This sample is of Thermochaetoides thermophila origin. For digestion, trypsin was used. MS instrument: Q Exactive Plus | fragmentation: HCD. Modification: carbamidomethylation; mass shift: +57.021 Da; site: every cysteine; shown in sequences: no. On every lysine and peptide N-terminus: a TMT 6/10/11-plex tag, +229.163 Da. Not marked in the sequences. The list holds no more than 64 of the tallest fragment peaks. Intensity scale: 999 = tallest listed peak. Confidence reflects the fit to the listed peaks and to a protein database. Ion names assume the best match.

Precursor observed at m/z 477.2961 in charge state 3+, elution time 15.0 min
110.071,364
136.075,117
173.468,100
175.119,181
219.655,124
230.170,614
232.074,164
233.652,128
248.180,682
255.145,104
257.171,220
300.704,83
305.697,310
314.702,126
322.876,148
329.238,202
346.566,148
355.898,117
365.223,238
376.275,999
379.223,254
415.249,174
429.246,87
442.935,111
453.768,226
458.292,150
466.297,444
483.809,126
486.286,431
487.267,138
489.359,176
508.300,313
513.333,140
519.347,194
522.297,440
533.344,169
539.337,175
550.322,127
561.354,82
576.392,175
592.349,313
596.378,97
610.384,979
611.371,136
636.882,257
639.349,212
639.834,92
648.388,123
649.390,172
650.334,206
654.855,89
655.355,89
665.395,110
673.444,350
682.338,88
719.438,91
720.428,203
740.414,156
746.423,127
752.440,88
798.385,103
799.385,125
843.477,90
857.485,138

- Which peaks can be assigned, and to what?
  m/z 230.170: whole tag
m/z 305.697: b_3-H2O(2+)
m/z 314.702: b_3(2+)
m/z 376.275: y_1
m/z 379.223: b_4(2+)
m/z 489.359: y_2
m/z 576.392: y_3
m/z 610.384: b_3-H2O
m/z 611.371: b_3-NH3
m/z 673.444: y_4
m/z 740.414: b_4-NH3

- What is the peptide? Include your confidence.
  - RLEEPSLK | 98%

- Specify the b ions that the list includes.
  b3 and b4.

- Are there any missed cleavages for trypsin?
  The chain stayed uncut after R1, which makes 1.